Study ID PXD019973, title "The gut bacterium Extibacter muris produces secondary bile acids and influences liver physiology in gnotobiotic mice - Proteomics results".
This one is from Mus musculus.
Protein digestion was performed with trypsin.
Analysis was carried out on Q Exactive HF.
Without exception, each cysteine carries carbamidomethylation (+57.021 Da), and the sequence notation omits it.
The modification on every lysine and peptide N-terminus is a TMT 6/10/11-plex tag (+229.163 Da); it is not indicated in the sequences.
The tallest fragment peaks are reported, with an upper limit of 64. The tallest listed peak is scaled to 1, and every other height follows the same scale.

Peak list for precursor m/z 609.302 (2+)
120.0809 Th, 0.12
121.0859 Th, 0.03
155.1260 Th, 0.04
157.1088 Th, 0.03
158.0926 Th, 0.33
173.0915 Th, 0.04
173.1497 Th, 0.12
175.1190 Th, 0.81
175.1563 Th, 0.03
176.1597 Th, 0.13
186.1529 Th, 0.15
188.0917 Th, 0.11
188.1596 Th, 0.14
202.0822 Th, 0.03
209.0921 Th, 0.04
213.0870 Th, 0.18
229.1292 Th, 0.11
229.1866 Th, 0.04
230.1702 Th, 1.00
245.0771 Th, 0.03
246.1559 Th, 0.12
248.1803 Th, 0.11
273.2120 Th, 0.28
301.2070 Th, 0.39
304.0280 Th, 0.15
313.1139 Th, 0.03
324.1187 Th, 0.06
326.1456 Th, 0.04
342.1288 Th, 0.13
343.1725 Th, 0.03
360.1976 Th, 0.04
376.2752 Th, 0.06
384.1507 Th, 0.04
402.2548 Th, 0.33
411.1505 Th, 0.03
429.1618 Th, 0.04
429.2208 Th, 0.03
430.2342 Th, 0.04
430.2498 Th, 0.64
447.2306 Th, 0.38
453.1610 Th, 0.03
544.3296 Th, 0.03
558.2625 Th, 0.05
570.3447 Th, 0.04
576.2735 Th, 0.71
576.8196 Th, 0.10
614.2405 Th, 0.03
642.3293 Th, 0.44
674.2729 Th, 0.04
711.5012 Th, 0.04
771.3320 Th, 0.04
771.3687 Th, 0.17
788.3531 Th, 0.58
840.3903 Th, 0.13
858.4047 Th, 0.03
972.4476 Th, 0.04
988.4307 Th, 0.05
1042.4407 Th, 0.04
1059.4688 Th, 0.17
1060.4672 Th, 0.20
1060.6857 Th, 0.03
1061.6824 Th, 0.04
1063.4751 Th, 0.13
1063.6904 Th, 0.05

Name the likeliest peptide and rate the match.
AEPDESNAR - 99%

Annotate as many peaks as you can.
- y1-H2O, 157.1088
- y1-NH3, 158.0926
- y1, 175.1190
- internal SN, 202.0822
- internal PD, 213.0870
- y2-NH3, 229.1292
- whole tag, 230.1702
- internal DE, 245.0771
- y2, 246.1559
- a1, 273.2120
- b1, 301.2070
- internal EPD-H2O, 324.1187
- internal EPD, 342.1288
- y3-NH3, 343.1725
- y3, 360.1976
- a2, 402.2548
- internal PDES, 429.1618
- y4-H2O, 429.2208
- b2, 430.2498
- y4, 447.2306
- y5-H2O, 558.2625
- y5, 576.2735
- internal PDESNA, 614.2405
- b4, 642.3293
- y6-NH3, 674.2729
- y7-NH3, 771.3320
- b5, 771.3687
- y7, 788.3531
- b6-H2O, 840.3903
- b6, 858.4047
- b7, 972.4476

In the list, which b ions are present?
b1, b2, b4, b5, b6 and b7.